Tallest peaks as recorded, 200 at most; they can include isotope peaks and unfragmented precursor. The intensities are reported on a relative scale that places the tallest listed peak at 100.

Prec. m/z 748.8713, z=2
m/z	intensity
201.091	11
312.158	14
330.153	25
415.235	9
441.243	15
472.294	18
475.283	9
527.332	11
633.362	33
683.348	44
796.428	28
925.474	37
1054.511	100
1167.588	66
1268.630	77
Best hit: MPTLEEYGTNLTK [very strong]
Modified residues: none | Precursor mass error: +3.5 ppm | Intensity explained: 84% | Bond coverage: 8 of 12 | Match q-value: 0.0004 | Observed mass: 1495.728 Da | Order taken from the database: G8-T9, N10-K13
Ion assignments: {"330.153": "b3", "475.283": "y4", "633.362": "y6", "683.348": "y12++", "796.428": "y7", "925.474": "y8", "1054.511": "y9", "1167.588": "y10", "1268.630": "y11"}

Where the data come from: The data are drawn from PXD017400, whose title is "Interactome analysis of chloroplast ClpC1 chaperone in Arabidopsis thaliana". Sample origin: Arabidopsis thaliana. Proteins were cut into peptides with trypsin. The instrument in this experiment was Q Exactive.